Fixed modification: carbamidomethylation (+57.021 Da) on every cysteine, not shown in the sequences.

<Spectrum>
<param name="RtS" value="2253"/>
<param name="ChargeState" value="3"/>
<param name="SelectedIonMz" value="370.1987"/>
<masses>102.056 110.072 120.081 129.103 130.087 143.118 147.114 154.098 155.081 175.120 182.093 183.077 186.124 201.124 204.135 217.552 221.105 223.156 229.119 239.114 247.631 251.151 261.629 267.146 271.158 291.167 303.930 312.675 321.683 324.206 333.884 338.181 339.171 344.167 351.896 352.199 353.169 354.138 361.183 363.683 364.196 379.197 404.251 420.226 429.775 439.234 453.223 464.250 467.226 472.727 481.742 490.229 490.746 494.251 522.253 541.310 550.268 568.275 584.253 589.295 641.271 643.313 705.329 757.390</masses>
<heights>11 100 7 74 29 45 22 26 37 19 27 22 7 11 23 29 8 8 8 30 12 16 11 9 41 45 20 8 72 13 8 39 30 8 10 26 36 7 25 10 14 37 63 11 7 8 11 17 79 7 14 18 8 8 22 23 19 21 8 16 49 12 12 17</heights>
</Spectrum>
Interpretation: none found
Neutral mass: 1107.574 Da

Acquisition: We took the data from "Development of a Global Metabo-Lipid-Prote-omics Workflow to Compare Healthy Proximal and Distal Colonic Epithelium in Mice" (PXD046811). Material from Mus musculus was analysed. Conditions of this sample: genotype: wild type; health: healthy. Proteolytic enzyme: trypsin. The peptide ions were fragmented by HCD; the mass spectrometer was Q Exactive HF-X.